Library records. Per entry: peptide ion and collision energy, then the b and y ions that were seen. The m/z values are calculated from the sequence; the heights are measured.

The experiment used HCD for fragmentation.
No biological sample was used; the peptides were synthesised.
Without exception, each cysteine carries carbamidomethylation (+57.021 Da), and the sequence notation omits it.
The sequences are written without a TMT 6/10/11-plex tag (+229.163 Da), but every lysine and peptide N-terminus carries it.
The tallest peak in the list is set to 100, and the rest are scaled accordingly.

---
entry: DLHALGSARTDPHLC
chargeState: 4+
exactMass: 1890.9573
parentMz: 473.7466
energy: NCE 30
mz_values: [179.0485, 292.1326, 298.1737, 333.6923, 345.1971, 390.2343, 418.7450, 429.1915, 456.2474, 458.2812, 462.2610, 478.9017, 488.5983, 516.5964, 526.2442, 534.2846, 557.2589, 571.9793, 595.3401, 613.8010, 649.3195, 666.3773, 683.8674, 732.3939, 774.3910, 800.9233]
intensity_values: [51, 27, 91, 48, 59, 12, 4, 7, 100, 53, 3, 4, 13, 5, 66, 19, 8, 2, 11, 9, 10, 5, 39, 33, 1, 5]
assignment: ["y1", "y2", "b3^2", "b4^2", "b1", "b5^2", "b6^2", "y3", "b11^3", "b2", "b7^2", "y13^3", "b12^3", "y14^3", "y4", "b13^3", "y10^2", "b14^3", "b3", "y11^2", "y12^2", "b4", "b11^2", "b12^2", "y14^2", "b13^2"]

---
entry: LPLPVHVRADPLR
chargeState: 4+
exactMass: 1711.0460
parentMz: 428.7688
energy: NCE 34
mz_values: [175.1190, 321.8543, 343.2543, 364.2141, 385.2558, 387.2280, 413.7483, 440.3070, 443.2731, 482.2778, 531.8120, 553.3911, 571.3198, 580.3384, 749.5123]
intensity_values: [14, 5, 100, 1, 64, 6, 6, 7, 2, 25, 13, 32, 2, 43, 1]
assignment: ["y1", "y8^3", "b1", "y6^2", "y3", "y10^3", "y7^2", "b2", "b10^3", "y8^2", "y9^2", "b3", "y5", "y10^2", "b5"]

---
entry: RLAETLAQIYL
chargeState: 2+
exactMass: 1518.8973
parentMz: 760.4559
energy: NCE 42
mz_values: [132.1019, 295.1652, 386.2713, 400.7450, 457.2870, 492.8056, 556.8349, 570.3925, 613.3770, 699.4351, 800.4828, 913.5668, 984.6039, 1112.6625]
intensity_values: [5, 35, 14, 52, 76, 99, 100, 8, 4, 17, 24, 34, 72, 57]
assignment: ["y1", "y2", "b1", "b5^2", "b6^2", "b7^2", "b8^2", "b3", "b9^2", "b4", "b5", "b6", "b7", "b8"]

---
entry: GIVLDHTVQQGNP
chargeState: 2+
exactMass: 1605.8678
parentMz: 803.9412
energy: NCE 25
mz_values: [415.1936, 532.8187, 543.2521, 596.8480, 660.8773, 689.3880, 727.4551, 746.4095, 864.5141, 880.4272, 965.5618, 1064.6301, 1192.6887]
intensity_values: [4, 4, 4, 7, 20, 17, 4, 100, 4, 2, 4, 7, 6]
assignment: ["y4", "b8^2", "y5", "b9^2", "b10^2", "b11^2", "b5", "b12^2", "b6", "y8", "b7", "b8", "b9"]

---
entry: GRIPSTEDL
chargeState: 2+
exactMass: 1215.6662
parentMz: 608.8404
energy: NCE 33
mz_values: [132.1019, 247.1288, 370.7345, 421.2583, 443.2928, 485.7796, 543.2931, 556.3768, 661.3039, 774.3880, 841.5093, 930.4891, 970.5519, 1085.5789]
intensity_values: [3, 6, 3, 2, 4, 19, 100, 3, 6, 1, 1, 1, 2, 1]
assignment: ["y1", "y2", "b5^2", "b6^2", "b2", "b7^2", "b8^2", "b3", "y6", "y7", "b6", "y8", "b7", "b8"]

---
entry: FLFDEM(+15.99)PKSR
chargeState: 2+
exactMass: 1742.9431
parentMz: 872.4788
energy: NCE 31
mz_values: [175.1190, 377.2386, 490.3227, 716.4617, 752.4180, 881.4606, 992.5396]
intensity_values: [40, 60, 40, 20, 100, 40, 40]
assignment: ["y1", "b1", "b2", "y4", "b4", "b5", "y6"]